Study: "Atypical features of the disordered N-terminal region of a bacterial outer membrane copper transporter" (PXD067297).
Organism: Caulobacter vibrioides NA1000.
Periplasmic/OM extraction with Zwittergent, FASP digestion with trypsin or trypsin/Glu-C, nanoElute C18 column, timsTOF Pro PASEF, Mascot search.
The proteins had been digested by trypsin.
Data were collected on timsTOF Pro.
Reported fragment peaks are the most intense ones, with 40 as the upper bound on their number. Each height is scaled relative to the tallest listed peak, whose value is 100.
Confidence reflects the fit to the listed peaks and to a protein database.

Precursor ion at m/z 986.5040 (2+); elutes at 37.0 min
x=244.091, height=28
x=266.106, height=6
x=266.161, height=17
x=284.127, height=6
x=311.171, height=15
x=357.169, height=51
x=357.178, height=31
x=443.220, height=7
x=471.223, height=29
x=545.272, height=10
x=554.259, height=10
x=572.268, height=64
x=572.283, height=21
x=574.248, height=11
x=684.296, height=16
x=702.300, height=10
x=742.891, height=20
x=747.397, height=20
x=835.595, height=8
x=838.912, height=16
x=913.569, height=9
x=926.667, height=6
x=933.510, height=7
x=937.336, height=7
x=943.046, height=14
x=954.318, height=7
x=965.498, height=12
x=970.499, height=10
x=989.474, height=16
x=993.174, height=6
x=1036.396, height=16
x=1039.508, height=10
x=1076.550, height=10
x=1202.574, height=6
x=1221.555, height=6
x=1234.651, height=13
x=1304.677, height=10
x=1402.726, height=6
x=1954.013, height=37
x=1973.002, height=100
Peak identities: 244.091 b2, 357.178 b3, 471.223 b4, 554.259 b5-H2O, 572.268 b5, 742.891 y15-NH3²⁺, 747.397 y7, 933.510 y9, 1039.508 b10
Possible sequences:
- [Carbamidomethyl]-ADINTPALGESVTEATVAR	weak, 40%
Precursor neutral mass: 1970.993 Da